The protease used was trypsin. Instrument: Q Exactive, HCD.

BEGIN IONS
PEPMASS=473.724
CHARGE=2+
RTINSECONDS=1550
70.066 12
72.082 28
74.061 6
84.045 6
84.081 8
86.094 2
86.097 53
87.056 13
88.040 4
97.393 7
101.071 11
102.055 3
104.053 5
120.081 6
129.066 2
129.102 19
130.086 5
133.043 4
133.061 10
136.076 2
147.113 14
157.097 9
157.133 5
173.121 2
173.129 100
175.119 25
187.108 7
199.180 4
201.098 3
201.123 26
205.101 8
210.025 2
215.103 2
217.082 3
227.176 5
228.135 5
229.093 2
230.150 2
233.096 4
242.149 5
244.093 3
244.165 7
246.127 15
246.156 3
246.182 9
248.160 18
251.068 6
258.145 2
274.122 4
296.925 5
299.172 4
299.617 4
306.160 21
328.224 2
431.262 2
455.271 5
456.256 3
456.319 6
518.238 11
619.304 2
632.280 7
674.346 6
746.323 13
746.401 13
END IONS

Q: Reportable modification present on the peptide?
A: Modifications to report: none.

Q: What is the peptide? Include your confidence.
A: SLNNPDMR, almost certain

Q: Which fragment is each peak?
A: P immonium = 70.066 | L/I immonium = 86.097 | N immonium = 87.056 | D immonium = 88.040 | M immonium = 104.053 | a2 = 173.129 | y1 = 175.119 | int(NN-CO) = 201.098 | b2 = 201.123 | int(LN) = 228.135 | int(NN) = 229.093 | y2 = 306.160 | y4 = 518.238 | y5 = 632.280 | y6 = 746.323